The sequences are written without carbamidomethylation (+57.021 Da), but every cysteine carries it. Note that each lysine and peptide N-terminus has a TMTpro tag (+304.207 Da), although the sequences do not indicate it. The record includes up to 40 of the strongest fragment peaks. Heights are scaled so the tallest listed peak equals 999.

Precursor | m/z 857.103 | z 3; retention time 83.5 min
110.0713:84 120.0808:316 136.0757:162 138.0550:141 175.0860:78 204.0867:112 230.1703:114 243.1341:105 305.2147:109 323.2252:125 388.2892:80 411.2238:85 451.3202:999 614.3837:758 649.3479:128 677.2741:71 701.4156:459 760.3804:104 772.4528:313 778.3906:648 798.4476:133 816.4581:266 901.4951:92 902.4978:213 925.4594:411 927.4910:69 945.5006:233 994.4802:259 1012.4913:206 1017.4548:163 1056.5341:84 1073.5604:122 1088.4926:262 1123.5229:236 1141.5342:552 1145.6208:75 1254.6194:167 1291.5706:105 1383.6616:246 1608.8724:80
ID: ENTEFSELELQEW[Oxidation]YK [probable]
Modifications: oxidation on W13
Chemical formula: C104[13C]14H175N21[15N]4O38
Calculated monoisotopic mass: 2568.2881 Da
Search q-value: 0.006
Residues whose order the peaks leave open: E1-T3
Labelled peaks:
120.0808 → immonium F
136.0757 → immonium Y
243.1341 → int EL
305.2147 → cleaved tag
451.3202 → y1
614.3837 → y2
649.3479 → b3
760.3804 → b4-H2O
778.3906 → b4
798.4476 → y3-H2O
816.4581 → y3
925.4594 → b5
927.4910 → y4-H2O
945.5006 → y4
994.4802 → b6-H2O
1012.4913 → b6
1056.5341 → y5-NH3
1073.5604 → y5
1123.5229 → b7-H2O
1141.5342 → b7
1254.6194 → b8
1383.6616 → b9

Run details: Species: Rattus norvegicus. Experimental condition: material: hippocampus; time: young adult (8 weeks old at start); tmt mix: ethanol gavage and water gavage rats; fraction: 15. Digest: trypsin. The measurements were made on Q Exactive HF.